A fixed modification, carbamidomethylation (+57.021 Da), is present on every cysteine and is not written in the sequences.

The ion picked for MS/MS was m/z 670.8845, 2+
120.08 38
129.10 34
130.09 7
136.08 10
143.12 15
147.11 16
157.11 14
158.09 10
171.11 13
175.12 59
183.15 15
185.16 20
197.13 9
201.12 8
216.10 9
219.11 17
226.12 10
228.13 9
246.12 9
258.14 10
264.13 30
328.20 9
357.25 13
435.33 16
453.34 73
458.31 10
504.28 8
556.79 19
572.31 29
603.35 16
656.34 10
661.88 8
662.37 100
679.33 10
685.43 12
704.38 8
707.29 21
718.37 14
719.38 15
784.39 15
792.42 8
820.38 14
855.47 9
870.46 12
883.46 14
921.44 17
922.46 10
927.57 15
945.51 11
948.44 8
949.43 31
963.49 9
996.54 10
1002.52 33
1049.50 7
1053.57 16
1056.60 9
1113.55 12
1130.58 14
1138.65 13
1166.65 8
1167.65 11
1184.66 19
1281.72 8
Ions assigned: y1 = 175.12, y4 = 458.31, y6 = 685.43, y8 = 927.57, y9 = 1056.60, y10 = 1184.66, b5 = 656.34, b6 = 784.39, b7 = 883.46, b8 = 996.54, b9 = 1053.57, b10 = 1166.65, y1-H2O = 157.11, y1-NH3 = 158.09, y3-NH3 = 328.20, a7 = 855.47, a10 = 1138.65, parent-H2O 2+ = 661.88, parent-NH3 2+ = 662.37, b10 isotope = 1167.65
Ranking:
  RQELEQVLGIR | 0.99
Elemental formula: C57H101N19O18
Theoretical neutral mass: 1339.7572 Da
Precursor error: -2.0 ppm
Matched intensity: 34%
Backbone bonds with an ion: 9 of 10
From protein: SWI/SNF-related matrix-associated actin-dependent regulator of chromatin subfamily D member 2 (SMARCD2, Q92925)
Residues: 519-529
Order not fixed by the main ion series: L4-E5

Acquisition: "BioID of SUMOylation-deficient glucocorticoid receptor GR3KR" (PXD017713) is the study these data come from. The biological source of the sample is Homo sapiens. Recorded for this sample: strain: Flp-In 293 T-REx; material: cells; genotype: BirA*-GR3KR SUMOylation-deficient glucocorticoid receptor (K277,293,703R), tetracycline-inducible; treatment: dexamethasone; time: 6 h; extract: Strep-Tactin biotin pull-down. Enzyme: trypsin. These are HCD spectra acquired on LTQ Orbitrap Elite.